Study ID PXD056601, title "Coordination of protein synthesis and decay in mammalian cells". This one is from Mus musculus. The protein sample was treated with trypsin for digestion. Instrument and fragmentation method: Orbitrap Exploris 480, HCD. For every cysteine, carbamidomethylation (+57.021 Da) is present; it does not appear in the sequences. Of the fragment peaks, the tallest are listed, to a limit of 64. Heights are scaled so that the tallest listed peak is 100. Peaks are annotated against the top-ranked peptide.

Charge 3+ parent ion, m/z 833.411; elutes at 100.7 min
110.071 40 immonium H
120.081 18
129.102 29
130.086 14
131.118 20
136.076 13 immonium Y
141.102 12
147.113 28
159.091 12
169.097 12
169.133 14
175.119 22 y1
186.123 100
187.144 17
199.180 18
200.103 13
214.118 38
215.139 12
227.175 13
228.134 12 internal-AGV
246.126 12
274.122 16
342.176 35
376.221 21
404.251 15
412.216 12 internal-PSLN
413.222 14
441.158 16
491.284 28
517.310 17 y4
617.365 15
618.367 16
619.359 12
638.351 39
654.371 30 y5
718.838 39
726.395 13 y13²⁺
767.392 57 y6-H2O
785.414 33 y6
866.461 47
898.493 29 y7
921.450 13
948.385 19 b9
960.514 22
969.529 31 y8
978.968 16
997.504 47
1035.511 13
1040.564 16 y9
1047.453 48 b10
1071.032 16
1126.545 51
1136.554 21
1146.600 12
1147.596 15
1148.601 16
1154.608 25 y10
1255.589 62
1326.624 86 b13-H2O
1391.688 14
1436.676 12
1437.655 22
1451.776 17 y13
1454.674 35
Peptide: MAEYTHSAGVPSLNAALMHTLQR (almost certain)
Modifications: none; Backbone bonds with an ion: 10 of 22; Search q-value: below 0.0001; Species: Mus musculus
Likely interfering peptide: NVQAEEMVEFSSGLK, 2+, precursor 834.40. Ions: y1 147.113, b2 214.118, b3 342.176, y4 404.251, y5 491.284, y6 638.351, y8 866.461, y9 997.504, y10 1126.545, y11 1255.589, y13 1454.674